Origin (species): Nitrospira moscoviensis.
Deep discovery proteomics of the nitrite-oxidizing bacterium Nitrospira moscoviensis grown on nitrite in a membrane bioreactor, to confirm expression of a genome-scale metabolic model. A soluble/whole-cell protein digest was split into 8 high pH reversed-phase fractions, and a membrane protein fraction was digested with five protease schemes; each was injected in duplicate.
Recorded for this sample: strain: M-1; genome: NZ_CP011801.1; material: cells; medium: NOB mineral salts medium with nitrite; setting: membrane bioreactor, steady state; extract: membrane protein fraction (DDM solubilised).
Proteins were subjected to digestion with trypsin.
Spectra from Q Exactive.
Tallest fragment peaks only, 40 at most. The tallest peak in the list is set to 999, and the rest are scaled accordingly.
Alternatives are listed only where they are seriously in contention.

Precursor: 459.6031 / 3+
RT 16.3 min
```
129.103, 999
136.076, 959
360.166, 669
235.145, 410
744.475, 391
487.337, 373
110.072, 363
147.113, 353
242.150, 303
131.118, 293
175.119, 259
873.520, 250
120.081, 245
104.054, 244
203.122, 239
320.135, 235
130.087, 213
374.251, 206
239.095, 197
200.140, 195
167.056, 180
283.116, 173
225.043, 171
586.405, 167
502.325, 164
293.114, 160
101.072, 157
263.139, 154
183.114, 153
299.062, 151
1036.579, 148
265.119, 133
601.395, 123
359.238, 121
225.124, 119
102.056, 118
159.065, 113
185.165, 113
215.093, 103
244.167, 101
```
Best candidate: IQVYEGTVIARK
P(correct): 99%
PTMs: none | Formula: C62H105N17O18 | Bond coverage: 8 of 11 | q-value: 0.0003 | Protein match: Large ribosomal subunit protein bL19 (rplS, A0A0K2GG95) | Species: Nitrospira moscoviensis | Stretches of unproven order: I1-Q2, G6-T7, A10-R11
Annotated peaks:
```
129.103, 999 y1-H2O
136.076, 959 Imm-Y
360.166, 669 ?
235.145, 410 ?
744.475, 391 y7
487.337, 373 y4
110.072, 363 ?
147.113, 353 y1
242.150, 303 b2
131.118, 293 ?
175.119, 259 ?
873.520, 250 y8
120.081, 245 ?
104.054, 244 ?
203.122, 239 ?
320.135, 235 ?
130.087, 213 y1-NH3
374.251, 206 y3
239.095, 197 ?
200.140, 195 ?
167.056, 180 ?
283.116, 173 ?
225.043, 171 ?
586.405, 167 y5
502.325, 164 ?
293.114, 160 ?
101.072, 157 Imm-Q
263.139, 154 ?
183.114, 153 ?
299.062, 151 ?
1036.579, 148 y9
265.119, 133 ?
601.395, 123 ?
359.238, 121 ?
225.124, 119 b2-NH3
102.056, 118 Imm-E
159.065, 113 ?
185.165, 113 ?
215.093, 103 ?
244.167, 101 ?
```